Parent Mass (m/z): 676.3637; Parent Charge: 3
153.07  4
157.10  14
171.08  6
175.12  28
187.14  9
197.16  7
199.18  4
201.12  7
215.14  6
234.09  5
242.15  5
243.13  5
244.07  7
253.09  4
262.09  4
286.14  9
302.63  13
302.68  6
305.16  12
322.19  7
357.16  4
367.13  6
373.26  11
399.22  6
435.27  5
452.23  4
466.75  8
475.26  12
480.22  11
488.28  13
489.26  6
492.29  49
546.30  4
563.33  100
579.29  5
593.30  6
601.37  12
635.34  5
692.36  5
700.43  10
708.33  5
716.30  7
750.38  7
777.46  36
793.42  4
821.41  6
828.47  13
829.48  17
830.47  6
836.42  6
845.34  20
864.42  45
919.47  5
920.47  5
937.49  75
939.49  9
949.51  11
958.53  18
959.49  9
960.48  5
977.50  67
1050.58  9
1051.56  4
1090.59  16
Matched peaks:
ion	m/z
y1+	175.12
y2+	322.19
y3+	435.27
y4+	492.29
y5+	563.33
y7+	777.46
y8+	937.49
y9+	1050.58
b2+	157.10
b3+	286.14
b4+	399.22
b7+	750.38
b8+	864.42
b9+	977.50
b10+	1090.59
y2-NH3+	305.16
y8-NH3+	920.47
b9-H2O+	959.49
b9-NH3+	960.48
a8+	836.42
a9+	949.51
internal-TI-CO	187.14
internal-TI	215.14
internal-C[Carbamidomethyl]T-CO	234.09
internal-IAG	242.15
internal-EI	243.13
internal-C[Carbamidomethyl]T-H2O	244.07
internal-HD	253.09
internal-C[Carbamidomethyl]T	262.09
internal-HDN	367.13
internal-HDNI	480.22
Candidates: {"GVEIVHDNIIC[Carbamidomethyl]TIAGLFR": "99%"}
Mods: carbamidomethylation on C11
Formula: C90H147N25O26S
Theoretical neutral mass: 2026.0670 Da
Error: +1.1 ppm
Intensity explained: 68%
Protein's organism: Echinococcus multilocularis
Order taken from the database: G1-V2, V5-D7, T12-I13

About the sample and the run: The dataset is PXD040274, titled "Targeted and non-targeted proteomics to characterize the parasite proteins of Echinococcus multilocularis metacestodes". Taxon: Echinococcus multilocularis. Sample details: material: metacestode vesicle tissue; method: nanoLC C18, Q Exactive, data-dependent label-free. The digest was prepared with trypsin. How were the ions fragmented? By HCD.